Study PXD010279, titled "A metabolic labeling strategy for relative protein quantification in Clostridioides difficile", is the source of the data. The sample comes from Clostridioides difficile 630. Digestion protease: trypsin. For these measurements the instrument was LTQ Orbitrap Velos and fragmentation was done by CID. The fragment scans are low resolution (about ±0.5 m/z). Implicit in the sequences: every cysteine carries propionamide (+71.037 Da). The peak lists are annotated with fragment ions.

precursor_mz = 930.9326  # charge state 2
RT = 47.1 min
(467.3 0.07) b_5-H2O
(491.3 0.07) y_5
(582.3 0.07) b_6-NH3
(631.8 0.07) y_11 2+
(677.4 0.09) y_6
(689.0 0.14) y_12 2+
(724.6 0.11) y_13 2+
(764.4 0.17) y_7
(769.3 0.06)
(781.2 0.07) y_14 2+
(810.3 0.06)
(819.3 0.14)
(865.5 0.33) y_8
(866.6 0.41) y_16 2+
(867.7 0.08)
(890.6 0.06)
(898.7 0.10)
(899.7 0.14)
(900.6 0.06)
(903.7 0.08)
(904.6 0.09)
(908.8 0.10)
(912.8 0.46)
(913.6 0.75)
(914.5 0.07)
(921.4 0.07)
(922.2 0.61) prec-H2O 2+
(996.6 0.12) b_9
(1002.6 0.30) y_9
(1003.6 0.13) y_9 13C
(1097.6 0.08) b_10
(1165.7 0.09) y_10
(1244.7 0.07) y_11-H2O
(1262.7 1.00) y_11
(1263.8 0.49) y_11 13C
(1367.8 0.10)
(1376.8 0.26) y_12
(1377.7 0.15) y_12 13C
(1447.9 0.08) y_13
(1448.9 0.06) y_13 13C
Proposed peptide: EGNLANPYHTSWGASTR
Confidence in the match: secure, 99%
Other possibilities: none close
Molecular formula: C80H117N25O27 | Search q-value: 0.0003 | From protein: Proline--tRNA ligase 2 (proS2, Q18CD7) | Protein positions: 253-269 | Measured neutral mass: 1859.851 Da | Order not shown by the fragments: G2-N3, G13-R17